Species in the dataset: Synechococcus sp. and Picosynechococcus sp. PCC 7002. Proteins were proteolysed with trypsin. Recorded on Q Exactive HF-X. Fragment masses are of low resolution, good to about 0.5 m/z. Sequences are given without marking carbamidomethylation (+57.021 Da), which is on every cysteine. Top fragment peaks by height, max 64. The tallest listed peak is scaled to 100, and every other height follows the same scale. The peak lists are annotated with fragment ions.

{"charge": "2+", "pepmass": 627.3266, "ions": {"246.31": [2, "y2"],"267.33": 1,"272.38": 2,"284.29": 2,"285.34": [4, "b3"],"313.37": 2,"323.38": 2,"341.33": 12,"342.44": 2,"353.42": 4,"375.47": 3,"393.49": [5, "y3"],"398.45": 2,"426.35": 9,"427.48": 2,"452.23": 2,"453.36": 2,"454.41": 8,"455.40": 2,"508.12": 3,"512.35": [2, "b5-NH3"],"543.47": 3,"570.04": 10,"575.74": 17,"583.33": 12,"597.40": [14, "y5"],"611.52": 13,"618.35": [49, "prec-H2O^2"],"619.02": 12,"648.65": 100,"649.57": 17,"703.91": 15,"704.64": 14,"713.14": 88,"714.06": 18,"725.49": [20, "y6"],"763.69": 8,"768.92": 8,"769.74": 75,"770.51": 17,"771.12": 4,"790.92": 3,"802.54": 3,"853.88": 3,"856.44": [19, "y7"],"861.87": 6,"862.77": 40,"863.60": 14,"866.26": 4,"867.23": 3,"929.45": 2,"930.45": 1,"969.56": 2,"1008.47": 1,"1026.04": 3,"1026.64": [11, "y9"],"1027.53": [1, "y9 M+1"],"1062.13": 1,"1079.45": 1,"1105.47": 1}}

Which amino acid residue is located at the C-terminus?
Arginine (R).

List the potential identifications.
{"INGLMQGFFAR": "99%"}

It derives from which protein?
Phosphoribosylaminoimidazole-succinocarboxamide synthase (purC, B1XNE9, Picosynechococcus sp.), residues 160 to 170.

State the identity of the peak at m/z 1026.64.
The annotation at m/z 1026.64 is y9, which stands for the last 9 residues (GLMQGFFAR), charge 1+.